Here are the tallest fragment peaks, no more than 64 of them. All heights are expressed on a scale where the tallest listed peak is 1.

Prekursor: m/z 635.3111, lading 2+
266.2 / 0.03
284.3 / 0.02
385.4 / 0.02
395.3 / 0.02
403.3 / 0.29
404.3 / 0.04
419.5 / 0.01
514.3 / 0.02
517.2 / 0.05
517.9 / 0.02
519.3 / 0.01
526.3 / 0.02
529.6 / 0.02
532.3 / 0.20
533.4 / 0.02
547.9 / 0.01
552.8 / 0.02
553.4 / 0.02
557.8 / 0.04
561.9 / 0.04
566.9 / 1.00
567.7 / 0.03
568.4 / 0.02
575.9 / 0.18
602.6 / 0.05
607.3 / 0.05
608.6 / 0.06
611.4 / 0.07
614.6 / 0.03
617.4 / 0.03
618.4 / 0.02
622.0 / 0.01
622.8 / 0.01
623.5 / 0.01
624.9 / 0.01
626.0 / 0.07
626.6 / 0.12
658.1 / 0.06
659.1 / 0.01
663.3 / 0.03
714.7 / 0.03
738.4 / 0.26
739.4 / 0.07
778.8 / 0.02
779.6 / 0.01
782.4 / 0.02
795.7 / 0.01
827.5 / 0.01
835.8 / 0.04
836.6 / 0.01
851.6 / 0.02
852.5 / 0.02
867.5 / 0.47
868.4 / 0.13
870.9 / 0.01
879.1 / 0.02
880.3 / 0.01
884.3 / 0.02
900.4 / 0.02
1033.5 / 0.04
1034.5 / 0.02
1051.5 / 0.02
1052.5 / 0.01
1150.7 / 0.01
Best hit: HLQDLMEPSVT [very strong, 99%]
PTMs: none; Formula: C54H88N14O19S; Precursor mass error: +0.4 ppm; Explained intensity: 72%; Cleavages seen: 5 of 10; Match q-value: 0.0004; Species: Magallana gigas; Neutral mass: 1268.608 Da; Order taken from the database: H1-L5, P8-S9
Assigned peaks: 403.3 y4 | 404.3 y4 M+1 | 514.3 y5-H2O | 526.3 b9++ | 532.3 y5 | 533.4 y5 M+1 | 566.9 b10-H2O++ | 575.9 b10++ | 607.3 b5 | 626.6 precursor-H2O++ | 663.3 y6 | 738.4 b6 | 739.4 b6 M+1 | 867.5 b7 | 868.4 b7 M+1 | 1033.5 b9-H2O

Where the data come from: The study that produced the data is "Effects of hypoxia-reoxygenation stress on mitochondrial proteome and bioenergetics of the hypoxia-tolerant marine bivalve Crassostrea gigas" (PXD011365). Species of origin: Magallana gigas. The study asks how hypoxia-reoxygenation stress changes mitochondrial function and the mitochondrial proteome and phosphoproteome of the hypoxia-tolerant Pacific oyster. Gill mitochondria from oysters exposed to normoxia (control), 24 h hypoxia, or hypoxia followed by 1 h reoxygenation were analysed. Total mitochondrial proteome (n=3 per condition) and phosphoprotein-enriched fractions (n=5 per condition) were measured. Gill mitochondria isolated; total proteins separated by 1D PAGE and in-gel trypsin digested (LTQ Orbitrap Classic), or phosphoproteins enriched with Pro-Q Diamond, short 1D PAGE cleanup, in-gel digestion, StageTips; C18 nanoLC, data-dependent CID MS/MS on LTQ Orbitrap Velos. Conditions of this sample: material: gill mitochondria; extract: phosphoprotein-enriched mitochondrial proteins. Enzyme: trypsin. Fragment masses are of low resolution, good to about 0.5 m/z.